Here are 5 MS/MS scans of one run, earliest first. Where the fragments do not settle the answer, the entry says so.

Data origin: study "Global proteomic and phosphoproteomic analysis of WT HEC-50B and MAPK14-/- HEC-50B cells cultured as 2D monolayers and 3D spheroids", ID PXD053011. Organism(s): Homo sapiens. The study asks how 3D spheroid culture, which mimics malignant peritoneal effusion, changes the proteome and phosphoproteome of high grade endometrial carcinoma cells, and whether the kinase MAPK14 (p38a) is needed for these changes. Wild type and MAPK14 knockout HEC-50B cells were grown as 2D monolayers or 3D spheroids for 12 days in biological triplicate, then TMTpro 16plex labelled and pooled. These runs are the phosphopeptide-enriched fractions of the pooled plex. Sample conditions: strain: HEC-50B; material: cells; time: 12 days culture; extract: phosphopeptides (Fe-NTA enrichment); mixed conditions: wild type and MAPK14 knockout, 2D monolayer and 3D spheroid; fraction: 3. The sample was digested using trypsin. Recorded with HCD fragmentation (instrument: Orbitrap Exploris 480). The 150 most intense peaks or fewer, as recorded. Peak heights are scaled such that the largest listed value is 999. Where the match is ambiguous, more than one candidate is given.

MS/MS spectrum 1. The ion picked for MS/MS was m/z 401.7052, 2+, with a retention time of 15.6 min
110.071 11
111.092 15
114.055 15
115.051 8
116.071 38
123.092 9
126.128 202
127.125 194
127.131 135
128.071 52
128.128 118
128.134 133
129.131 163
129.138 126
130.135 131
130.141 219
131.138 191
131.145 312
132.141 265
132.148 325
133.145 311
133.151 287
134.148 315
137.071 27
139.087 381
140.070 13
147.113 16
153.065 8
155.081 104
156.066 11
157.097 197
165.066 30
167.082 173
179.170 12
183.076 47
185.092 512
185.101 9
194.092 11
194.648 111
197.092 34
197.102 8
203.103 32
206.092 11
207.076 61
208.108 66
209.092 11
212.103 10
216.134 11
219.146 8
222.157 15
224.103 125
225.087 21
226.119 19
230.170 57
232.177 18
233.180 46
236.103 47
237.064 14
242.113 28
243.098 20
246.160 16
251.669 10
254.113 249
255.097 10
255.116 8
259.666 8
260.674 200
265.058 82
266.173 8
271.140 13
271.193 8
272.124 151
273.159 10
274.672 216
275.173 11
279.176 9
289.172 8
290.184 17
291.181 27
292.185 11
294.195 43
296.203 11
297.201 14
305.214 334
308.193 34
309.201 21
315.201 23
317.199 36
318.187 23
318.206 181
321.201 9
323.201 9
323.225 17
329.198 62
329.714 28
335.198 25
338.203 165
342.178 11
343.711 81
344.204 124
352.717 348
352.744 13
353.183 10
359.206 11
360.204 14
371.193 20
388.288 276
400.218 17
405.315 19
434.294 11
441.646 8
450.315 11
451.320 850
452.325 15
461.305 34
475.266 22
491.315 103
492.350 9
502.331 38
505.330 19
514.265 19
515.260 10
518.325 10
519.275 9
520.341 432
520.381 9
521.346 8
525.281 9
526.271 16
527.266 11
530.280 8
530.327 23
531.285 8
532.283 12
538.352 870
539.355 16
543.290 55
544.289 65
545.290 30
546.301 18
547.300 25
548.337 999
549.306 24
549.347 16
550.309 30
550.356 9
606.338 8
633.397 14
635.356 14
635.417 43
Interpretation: none found

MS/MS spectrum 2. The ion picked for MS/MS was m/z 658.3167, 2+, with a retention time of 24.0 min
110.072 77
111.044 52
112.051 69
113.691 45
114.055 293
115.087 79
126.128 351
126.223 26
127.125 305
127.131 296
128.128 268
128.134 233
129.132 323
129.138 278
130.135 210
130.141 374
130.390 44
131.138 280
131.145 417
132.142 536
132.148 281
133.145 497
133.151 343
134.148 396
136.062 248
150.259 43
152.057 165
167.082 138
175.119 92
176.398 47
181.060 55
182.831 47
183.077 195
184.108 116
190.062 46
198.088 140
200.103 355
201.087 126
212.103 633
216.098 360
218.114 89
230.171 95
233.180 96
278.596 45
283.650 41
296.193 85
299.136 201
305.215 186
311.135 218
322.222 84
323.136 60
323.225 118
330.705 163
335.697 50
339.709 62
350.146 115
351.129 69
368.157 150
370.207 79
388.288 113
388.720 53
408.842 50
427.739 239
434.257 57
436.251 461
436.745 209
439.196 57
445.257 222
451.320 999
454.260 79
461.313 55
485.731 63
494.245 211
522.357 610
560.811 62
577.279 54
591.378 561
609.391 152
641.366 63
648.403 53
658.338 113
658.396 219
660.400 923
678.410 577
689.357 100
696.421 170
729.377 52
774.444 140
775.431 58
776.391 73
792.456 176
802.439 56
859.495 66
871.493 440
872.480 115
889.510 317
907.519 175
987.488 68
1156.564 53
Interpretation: (+42.01)-ASQPNSS(+79.97)AK(+304.21) (probable, 90%); (+42.01)-ASQPNS(+79.97)SAK(+304.21) (unlikely, 5%)
Modifications: acetylation on the N-terminus, phosphorylation on S7 and a TMTpro tag on K9
Organism: Homo sapiens
Fragment assignments (first sequence): 451.32 is y1 | 522.36 is y2 | 678.41 is y4-98 | 591.38 is y3-98 | 132.14 is tag reporter | 133.15 is tag reporter | 131.15 is tag reporter | 134.15 is tag reporter | 130.14 is tag reporter | 126.13 is tag reporter | 133.15 is tag reporter | 129.13 is tag reporter | 889.51 is y6-98 | 127.13 is tag reporter | 127.13 is tag reporter | 114.06 is b1 | 132.15 is tag reporter | 131.14 is tag reporter | 129.14 is tag reporter | 128.13 is tag reporter | 128.13 is tag reporter | 445.26 is y6-98^2 | 311.14 is b3-18 | 494.25 is y6^2 | 130.14 is tag reporter | 299.14 is PNS internal | 183.08 is b2-18 | 305.22 is cleaved tag | 792.46 is y5-98 | 201.09 is b2 | 689.36 is y3 | 776.39 is y4 | 987.49 is y6 | 485.73 is y6-17^2 | 339.71 is y4-98^2

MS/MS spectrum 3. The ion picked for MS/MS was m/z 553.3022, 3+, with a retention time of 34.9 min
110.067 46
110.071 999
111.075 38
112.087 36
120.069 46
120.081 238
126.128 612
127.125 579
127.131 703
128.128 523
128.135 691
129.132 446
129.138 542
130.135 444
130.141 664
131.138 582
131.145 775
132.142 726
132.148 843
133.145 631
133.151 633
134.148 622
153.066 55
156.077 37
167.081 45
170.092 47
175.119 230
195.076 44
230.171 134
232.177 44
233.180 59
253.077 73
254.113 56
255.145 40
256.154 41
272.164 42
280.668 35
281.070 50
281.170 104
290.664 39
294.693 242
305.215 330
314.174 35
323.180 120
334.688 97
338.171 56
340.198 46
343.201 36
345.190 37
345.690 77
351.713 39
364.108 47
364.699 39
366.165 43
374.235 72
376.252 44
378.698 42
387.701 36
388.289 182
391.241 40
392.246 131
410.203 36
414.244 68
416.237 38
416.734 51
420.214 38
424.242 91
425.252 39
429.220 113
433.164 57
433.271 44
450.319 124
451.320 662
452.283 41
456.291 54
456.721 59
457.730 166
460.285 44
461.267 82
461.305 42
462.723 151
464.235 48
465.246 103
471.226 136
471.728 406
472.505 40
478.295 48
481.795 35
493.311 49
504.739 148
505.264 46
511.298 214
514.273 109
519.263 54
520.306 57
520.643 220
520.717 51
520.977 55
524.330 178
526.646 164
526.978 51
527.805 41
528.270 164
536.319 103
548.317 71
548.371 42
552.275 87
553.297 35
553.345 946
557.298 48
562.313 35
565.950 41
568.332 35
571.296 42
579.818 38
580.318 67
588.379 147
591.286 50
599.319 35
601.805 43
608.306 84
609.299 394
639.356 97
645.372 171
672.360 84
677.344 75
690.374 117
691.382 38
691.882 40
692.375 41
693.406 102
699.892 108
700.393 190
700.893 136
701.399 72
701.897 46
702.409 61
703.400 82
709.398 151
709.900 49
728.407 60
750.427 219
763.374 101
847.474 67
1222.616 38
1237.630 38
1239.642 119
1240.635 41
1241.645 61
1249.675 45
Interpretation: unknown

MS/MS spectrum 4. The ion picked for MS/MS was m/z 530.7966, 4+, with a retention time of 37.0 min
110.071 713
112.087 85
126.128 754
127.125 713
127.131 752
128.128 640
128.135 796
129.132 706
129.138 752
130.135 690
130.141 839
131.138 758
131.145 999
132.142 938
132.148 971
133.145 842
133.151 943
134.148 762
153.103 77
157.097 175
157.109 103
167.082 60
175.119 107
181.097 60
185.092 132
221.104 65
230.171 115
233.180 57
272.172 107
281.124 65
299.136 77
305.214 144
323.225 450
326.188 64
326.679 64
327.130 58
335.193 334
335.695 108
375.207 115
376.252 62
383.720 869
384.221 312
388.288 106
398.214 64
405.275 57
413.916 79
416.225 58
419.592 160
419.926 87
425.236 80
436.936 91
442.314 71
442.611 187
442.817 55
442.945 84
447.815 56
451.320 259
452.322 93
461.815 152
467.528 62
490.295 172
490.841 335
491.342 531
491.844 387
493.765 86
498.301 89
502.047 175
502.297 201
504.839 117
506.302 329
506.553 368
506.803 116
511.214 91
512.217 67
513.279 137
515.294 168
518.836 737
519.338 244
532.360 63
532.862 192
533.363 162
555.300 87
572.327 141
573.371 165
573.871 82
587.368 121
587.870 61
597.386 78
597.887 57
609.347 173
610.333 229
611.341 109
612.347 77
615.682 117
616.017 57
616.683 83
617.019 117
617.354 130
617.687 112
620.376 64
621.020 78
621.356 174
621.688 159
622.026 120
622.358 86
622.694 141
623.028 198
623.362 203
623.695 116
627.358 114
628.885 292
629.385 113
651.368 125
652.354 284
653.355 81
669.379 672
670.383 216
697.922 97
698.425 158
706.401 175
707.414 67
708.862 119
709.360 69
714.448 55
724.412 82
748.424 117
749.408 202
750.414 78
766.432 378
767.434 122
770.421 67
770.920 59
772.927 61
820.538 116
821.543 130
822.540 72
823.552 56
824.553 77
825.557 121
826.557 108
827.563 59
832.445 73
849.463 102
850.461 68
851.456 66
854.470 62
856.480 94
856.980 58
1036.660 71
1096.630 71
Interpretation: none found

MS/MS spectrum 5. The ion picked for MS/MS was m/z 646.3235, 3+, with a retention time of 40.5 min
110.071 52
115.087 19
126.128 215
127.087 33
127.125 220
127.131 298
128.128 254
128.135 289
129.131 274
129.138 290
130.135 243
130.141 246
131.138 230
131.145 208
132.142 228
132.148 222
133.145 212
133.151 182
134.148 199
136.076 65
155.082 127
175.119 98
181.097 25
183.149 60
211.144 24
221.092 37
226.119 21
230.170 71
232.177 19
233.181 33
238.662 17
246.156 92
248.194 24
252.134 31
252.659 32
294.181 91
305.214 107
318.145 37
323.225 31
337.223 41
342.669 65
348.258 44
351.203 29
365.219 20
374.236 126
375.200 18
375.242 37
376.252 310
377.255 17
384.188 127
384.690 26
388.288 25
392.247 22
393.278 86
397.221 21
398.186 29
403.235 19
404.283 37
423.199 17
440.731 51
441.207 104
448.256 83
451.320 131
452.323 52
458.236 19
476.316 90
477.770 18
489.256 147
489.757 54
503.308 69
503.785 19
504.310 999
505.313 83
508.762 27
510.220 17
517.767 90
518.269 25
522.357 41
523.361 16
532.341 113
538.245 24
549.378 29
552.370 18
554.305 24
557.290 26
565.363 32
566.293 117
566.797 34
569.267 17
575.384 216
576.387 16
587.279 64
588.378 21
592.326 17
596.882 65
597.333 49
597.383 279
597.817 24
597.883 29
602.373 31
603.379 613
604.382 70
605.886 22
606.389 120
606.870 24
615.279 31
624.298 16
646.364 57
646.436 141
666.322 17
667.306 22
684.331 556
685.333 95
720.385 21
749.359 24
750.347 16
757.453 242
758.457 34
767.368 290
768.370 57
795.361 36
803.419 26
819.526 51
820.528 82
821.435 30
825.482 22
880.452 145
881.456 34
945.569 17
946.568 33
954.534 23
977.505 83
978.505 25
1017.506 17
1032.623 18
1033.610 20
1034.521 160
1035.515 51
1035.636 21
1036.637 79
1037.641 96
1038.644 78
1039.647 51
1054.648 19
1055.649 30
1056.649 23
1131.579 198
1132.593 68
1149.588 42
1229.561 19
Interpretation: unknown